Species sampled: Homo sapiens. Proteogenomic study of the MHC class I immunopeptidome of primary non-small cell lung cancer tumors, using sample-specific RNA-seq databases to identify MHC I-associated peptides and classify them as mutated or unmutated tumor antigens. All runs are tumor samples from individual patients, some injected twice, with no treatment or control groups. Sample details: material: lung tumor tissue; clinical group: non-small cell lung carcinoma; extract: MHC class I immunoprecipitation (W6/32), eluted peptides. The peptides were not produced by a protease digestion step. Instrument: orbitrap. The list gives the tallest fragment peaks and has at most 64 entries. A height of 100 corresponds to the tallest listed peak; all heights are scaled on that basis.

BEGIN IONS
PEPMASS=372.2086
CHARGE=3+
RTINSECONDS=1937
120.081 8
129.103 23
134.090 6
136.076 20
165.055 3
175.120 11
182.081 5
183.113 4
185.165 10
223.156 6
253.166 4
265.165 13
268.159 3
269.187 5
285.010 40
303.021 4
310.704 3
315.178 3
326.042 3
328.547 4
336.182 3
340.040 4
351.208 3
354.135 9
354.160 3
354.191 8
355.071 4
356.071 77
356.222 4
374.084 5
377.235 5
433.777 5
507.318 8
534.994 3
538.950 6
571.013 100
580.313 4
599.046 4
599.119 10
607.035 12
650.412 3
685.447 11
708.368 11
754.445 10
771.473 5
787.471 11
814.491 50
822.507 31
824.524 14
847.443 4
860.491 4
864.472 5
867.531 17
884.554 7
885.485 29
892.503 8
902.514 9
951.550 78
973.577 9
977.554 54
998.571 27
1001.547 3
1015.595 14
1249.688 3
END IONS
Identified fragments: 182.081 is y1 +Y; 580.313 is y4 +IRE; 708.368 is y6 +GA; 864.472 is y7 +R; 977.554 is y8 +I; 268.159 is b5++; 847.443 is y7-NH3; 787.471 is b7-NH3; 223.156 is a2; 136.076 is Y immonium
Best candidate: HIRGAIREY
Confidence in the match: fairly high, 90%
Runners-up: none
Modifications: none; Backbone bonds with an ion: 5 of 8; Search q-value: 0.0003; Protein: Cytoplasmic dynein 1 heavy chain 1 (DYNC1H1, Q14204); Species: Homo sapiens; Observed mass: 1113.604 Da